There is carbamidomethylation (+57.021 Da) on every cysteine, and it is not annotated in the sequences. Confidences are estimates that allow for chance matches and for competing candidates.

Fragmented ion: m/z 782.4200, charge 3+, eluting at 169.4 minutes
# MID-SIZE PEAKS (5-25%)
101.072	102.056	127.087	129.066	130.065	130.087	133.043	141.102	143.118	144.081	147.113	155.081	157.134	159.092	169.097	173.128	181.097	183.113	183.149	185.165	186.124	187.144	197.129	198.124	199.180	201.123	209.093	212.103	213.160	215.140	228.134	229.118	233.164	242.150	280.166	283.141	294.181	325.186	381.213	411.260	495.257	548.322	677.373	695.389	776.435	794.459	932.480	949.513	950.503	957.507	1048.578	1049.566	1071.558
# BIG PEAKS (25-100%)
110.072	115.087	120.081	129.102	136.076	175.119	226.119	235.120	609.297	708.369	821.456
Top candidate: HPTVLFVYGGPQVQLVNNSFK selected as M+1
Probability: 90%
Not ruled out: none found
Modified residues: none
Molecular formula: C110H166N28O29
Intensity explained: 75%
Protein's organism: Homo sapiens
Order not fixed by the main ion series: H1-P2, T3-L5, P11-Q12
Peaks accounted for:
* 101.072 = imm Q
* 110.072 = imm H
* 120.081 = imm F
* 127.087 = GP-CO internal
* 129.102 = y1-H2O
* 130.087 = y1-NH3
* 136.076 = imm Y
* 147.113 = y1
* 155.081 = GP internal
* 173.128 = TV-CO internal
* 183.113 = TV-H2O internal
* 185.165 = VL-CO internal
* 198.124 = PQ-CO internal
* 201.123 = TV internal
* 212.103 = GGP internal
* 213.160 = VL internal
* 226.119 = PQ internal
* 228.134 = QV internal
* 235.120 = b2
* 242.150 = QL internal
* 283.141 = GPQ internal
* 294.181 = y2
* 325.186 = PQV internal
* 381.213 = y3
* 411.260 = PTVL internal
* 495.257 = y4
* 548.322 = b5
* 609.297 = y5
* 677.373 = b6-H2O
* 695.389 = b6
* 708.369 = y6
* 794.459 = b7
* 821.456 = y7
* 932.480 = y8-NH3
* 949.513 = y8
* 957.507 = b8
* 1048.578 = y9
* 1071.558 = b10

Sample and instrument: Material from Homo sapiens was analysed. Recorded for this sample: material: primary fibroblasts; treatment: interleukin 1-beta; extract: cytoplasmic fraction; method: Q Exactive, data-dependent, label-free. Proteolysis was carried out with trypsin. The data were collected using HCD fragmentation.